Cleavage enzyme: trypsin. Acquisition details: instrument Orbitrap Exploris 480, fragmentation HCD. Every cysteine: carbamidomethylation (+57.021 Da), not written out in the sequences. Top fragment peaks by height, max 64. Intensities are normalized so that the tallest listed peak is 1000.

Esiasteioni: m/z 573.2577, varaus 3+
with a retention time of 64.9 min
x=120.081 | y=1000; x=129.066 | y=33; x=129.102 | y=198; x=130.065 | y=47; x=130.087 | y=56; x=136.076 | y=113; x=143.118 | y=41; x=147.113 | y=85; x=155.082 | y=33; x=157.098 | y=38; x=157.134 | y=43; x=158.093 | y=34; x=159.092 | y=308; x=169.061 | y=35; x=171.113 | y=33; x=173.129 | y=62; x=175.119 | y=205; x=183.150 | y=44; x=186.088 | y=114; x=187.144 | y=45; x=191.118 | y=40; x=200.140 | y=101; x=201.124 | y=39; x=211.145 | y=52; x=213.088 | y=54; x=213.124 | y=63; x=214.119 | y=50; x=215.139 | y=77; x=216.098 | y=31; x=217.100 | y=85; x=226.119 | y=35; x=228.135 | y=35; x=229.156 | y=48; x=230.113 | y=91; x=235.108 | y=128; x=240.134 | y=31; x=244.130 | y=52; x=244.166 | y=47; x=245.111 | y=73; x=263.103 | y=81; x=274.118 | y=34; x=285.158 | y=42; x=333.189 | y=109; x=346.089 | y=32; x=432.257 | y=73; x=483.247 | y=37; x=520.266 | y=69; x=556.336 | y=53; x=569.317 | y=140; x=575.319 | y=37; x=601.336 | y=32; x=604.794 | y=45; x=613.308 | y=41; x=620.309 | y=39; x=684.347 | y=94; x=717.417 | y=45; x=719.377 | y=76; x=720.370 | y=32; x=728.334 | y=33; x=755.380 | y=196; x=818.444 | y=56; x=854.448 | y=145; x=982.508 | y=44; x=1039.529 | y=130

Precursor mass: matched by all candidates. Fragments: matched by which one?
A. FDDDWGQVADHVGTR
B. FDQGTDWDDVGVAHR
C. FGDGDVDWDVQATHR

Option A: FDDDWGQVADHVGTR. Matching b and y ions: 14 for A, 3 for B and 1 for C.

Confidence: 99%
Peak identities: y1 at 175.119 | y3 at 333.189 | y4 at 432.257 | y5 at 569.317 | y5++ at 285.158 | y6 at 684.347 | y7 at 755.380 | y8 at 854.448 | y9 at 982.508 | y10 at 1039.529 | y10++ at 520.266 | y11++ at 613.308 | y13++ at 728.334 | b2 at 263.103 | y1-NH3 at 158.093 | y9-NH3++ at 483.247 | y11-NH3++ at 604.794 | a2 at 235.108 | VG-CO internal at 129.102 | VA-CO internal at 143.118 | VG internal at 157.098 | VA internal at 171.113 | GQ internal at 186.088 | QV-CO internal at 200.140 | QV internal at 228.135 | DDD internal at 346.089 | F immonium at 120.081 | W immonium at 159.092